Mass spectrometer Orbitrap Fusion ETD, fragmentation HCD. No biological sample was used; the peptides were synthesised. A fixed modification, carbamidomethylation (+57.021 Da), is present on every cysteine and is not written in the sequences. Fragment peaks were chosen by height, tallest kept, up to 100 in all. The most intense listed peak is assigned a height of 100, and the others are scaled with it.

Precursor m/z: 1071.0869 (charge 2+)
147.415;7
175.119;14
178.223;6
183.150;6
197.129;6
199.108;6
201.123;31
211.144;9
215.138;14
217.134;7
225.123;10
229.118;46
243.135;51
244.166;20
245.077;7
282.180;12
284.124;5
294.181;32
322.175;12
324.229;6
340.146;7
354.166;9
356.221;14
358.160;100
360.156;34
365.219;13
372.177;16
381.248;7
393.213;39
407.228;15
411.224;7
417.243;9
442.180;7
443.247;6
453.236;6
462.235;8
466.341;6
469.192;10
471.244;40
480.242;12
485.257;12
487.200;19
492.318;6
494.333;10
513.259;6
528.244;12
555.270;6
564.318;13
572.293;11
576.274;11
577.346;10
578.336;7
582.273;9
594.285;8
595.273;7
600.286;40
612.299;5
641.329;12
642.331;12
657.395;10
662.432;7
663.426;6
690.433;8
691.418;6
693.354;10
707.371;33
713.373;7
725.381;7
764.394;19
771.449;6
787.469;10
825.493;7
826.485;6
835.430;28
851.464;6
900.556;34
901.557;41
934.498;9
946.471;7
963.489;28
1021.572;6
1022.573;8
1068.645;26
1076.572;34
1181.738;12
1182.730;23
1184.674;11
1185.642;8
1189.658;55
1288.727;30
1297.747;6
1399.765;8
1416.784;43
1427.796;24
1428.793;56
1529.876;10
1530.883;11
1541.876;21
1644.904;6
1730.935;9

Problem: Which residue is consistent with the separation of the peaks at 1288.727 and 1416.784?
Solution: Measured gap 128.057 versus residue mass 128.059: a match to glutamine (Q).

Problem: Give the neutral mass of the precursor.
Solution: Neutral mass: 2140.159 Da; formula: (m/z − 1.00728) × 2.

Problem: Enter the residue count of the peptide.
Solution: 19 amino acid residues.

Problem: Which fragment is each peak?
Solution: 175.119 = y1 | 417.243 = y3 | 564.318 = y4 | 693.354 = y5 | 764.394 = y6 | 835.430 = y7 | 963.489 = y8 | 1076.572 = y9 | 1189.658 = y10 | 1288.727 = y11 | 1416.784 = y12 | 1529.876 = y13 | 1730.935 = y15 | 411.224 = b4 | 612.299 = b6 | 725.381 = b7 | 946.471 = y8-NH3 | 1399.765 = y12-NH3 | 322.175 = b3-H2O | 393.213 = b4-H2O | 480.242 = b5-H2O | 594.285 = b6-H2O | 595.273 = b6-NH3 | 707.371 = b7-H2O | 934.498 = b9-H2O | 199.108 = a2 | 282.180 = internal PLA | 1530.883 = y13 13C

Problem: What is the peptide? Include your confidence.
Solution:
  EPLASNIQVLLQAAEFLER (0.95)

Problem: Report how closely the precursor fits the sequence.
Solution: Since the calculated m/z is 1071.0837, the error works out to +3.0 ppm.

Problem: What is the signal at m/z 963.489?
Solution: m/z 963.489 corresponds to y8, i.e. the last 8 residues (QAAEFLER), charge 1+.

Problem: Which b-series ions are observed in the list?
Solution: b4, b6 and b7.